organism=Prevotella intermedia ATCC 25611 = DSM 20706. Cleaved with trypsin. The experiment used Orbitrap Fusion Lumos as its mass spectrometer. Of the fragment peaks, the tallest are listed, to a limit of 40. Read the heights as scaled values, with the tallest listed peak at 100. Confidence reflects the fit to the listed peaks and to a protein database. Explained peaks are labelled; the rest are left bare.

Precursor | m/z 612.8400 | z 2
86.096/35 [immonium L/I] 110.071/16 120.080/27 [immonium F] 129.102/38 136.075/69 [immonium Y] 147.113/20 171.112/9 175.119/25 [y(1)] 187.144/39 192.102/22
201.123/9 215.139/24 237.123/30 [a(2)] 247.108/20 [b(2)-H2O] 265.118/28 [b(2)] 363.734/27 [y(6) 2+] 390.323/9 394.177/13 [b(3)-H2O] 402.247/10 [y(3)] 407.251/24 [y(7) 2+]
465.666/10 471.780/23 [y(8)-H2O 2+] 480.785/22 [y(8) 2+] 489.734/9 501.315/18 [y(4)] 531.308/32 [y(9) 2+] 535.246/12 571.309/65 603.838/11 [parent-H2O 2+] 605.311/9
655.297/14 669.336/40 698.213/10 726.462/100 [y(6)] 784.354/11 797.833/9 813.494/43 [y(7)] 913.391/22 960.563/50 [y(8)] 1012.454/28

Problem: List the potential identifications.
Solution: YTFSPKVNLR
ID confidence: 99%
Not ruled out: none found

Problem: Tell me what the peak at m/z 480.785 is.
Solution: Ion: y(8) 2+. m/z: 480.785. Corresponds to the last 8 residues (FSPKVNLR), charge 2+.

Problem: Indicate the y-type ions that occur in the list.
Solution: y1, y3, y4, y6, y7, y8 and y9.

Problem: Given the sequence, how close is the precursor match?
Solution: Error in ppm: -0.7 (calculated m/z 612.8404).